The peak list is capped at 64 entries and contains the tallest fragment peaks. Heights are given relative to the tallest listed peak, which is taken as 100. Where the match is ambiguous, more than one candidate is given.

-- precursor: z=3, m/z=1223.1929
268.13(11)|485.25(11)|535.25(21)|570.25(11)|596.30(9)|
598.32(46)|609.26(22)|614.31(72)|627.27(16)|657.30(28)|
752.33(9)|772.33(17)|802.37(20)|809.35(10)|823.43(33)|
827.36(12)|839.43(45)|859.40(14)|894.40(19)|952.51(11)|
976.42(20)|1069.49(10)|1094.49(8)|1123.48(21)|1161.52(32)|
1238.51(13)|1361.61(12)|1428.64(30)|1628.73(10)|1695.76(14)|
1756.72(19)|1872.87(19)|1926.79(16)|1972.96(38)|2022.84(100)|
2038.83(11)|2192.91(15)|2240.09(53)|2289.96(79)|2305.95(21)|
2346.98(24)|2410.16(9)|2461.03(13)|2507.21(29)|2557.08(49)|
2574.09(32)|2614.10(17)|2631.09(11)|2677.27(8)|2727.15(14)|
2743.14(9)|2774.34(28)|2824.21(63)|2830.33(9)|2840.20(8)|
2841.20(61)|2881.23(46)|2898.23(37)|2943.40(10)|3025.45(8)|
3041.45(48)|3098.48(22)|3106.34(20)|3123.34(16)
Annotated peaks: y3 +FYR 485.25, y5 +GD 657.30, y6 +D 772.33, y8 +GF 976.42, y9 +F 1123.48, y10 +D 1238.51, y16 1756.72, y18 +P[Oxidation]G 1926.79, y24 2461.03, y25 +P[Oxidation] 2574.09, y26 +G 2631.09, y28 +P[Oxidation]P 2841.20, y29 +G 2898.23, y32 +GPA 3123.34, b10 827.36, b13 +P[Oxidation]PG 1094.49, b16 +P[Oxidation]PG 1361.61, b19 +PP[Oxidation]G 1628.73, y26-NH3 2614.10, y32-NH3 3106.34, b9-H2O 752.33, b10-H2O 809.35, int GP[Oxidation]P 268.13, int P[Oxidation]PGP[Oxidation]PG 535.25
Peptide: GSQGSQGPAGP[Oxidation]PGP[Oxidation]PGPP[Oxidation]GP[Oxidation]P[Oxidation]GPSGGGYDFGFDGDFYR (confidence 0.15) or GSQGSQGPAGPP[Oxidation]GP[Oxidation]PGP[Oxidation]PGP[Oxidation]P[Oxidation]GPSGGGYDFGFDGDFYR (confidence 0.10) or GSQGSQGPAGP[Oxidation]PGPP[Oxidation]GP[Oxidation]PGP[Oxidation]P[Oxidation]GPSGGGYDFGFDGDFYR (confidence 0.05)
Positional isomers that this scan does not fully resolve.
Neutral mass: 3666.557 Da

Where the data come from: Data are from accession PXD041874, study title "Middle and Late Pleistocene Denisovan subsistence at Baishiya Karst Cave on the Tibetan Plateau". Bone powder (10-30 mg) extracted with ammonium bicarbonate at 65 °C and/or HCl demineralization, trypsin digestion, C18 ZipTip clean-up; EASY-nLC 1200, 77 min gradient, Orbitrap Exploris 480, data-dependent HCD MS/MS. Proteolysis was carried out with trypsin. MS used: Orbitrap Exploris 480.